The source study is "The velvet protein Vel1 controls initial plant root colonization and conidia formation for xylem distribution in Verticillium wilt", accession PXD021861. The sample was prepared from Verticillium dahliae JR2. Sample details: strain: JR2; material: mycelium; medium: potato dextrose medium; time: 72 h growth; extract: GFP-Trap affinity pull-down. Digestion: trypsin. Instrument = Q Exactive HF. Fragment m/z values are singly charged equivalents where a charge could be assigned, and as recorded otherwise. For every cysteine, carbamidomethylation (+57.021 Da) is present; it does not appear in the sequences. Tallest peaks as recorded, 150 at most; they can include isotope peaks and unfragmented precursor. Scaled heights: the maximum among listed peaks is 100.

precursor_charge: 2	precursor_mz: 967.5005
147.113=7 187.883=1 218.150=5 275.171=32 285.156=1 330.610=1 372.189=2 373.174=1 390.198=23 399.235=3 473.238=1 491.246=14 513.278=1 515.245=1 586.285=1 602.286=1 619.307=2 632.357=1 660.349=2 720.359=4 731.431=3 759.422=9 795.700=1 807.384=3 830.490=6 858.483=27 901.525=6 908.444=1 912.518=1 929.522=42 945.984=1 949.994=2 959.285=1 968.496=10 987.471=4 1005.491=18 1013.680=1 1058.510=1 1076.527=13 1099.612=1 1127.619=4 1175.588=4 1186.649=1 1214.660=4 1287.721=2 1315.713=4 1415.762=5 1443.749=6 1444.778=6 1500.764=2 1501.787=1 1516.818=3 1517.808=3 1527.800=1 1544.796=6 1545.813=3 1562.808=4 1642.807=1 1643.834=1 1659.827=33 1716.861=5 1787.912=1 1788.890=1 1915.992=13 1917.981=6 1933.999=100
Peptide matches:
1) RLENFVVAPTSTQTN(+0.98)GAK - very high
Calculated monoisotopic mass: 1932.9905 Da
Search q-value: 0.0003
Organism: Verticillium dahliae
Assignments: 1933.999 is precursor, 929.522 is b8, 1659.827 is b15, 275.171 is y3, 858.483 is b7, 390.198 is y4, 1005.491 is y10, 491.246 is y5, 1076.527 is y11, 759.422 is b6, 147.113 is y1, 901.525 is a8, 1544.796 is b14, 1443.749 is b13, 830.490 is a7, 218.150 is y2, 1415.762 is a13, 1716.861 is b16, 987.471 is y10-H2O, 720.359 is y7, 1315.713 is b12, 1214.660 is b11, 1127.619 is b10, 1175.588 is y12, 1516.818 is a14, 807.384 is y8, 399.235 is b3, 619.307 is y6, 372.189 is y4-H2O, 660.349 is b5, 602.286 is y6-NH3, 1527.800 is b14-NH3, 1058.510 is y11-H2O, 908.444 is y9, 513.278 is b4, 515.245 is int(PTSTQ), 1642.807 is b15-NH3, 373.174 is y4-NH3, 473.238 is y5-H2O, 1787.912 is b17